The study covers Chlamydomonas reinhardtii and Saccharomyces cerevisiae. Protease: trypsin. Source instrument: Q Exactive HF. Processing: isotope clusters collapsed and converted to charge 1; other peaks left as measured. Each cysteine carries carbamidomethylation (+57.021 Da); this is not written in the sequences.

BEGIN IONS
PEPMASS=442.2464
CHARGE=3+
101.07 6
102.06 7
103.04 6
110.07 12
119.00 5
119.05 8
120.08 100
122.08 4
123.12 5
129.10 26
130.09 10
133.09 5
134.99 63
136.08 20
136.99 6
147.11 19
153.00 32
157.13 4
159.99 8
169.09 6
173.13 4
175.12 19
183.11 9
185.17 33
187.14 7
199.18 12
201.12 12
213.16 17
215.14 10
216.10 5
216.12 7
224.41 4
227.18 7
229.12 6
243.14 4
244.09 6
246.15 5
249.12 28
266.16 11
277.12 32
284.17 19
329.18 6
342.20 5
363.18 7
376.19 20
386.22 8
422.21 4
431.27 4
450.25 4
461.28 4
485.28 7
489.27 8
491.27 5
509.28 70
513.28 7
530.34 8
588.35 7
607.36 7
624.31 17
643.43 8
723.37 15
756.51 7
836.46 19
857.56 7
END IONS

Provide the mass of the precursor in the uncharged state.
Computed: 1323.717 Da. Method: (m/z − 1.00728) × 3.

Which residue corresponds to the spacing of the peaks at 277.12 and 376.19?
The peaks are 99.07 apart, matching valine (V) with residue mass 99.07.

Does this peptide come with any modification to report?
No, nothing to report.

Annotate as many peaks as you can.
120.08 imm F, 509.28 y4, 185.17 internal VI-CO, 277.12 b2, 249.12 a2, 129.10 y1-H2O, 376.19 b3, 284.17 y2, 147.11 y1, 836.46 y7, 213.16 internal VI, 624.31 y5, 723.37 y6, 110.07 imm H, 199.18 internal IL-CO, 201.12 internal EV-CO, 266.16 y2-H2O, 130.09 y1-NH3, 489.27 b4, 363.18 internal PQH, 102.06 imm E, 227.18 internal IL, 101.07 imm Q, 229.12 internal EV, 342.20 internal EVI, 491.27 y4-H2O, 461.28 a4

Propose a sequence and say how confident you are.
FEVILVDPQHK
Confidence in the match: 99%

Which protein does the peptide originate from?
Large ribosomal subunit protein eL15A (RPL15A, P05748, Saccharomyces cerevisiae), residues 130 to 140; it is shared, with other genes numbering 1.

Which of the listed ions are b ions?
b2, b3 and b4.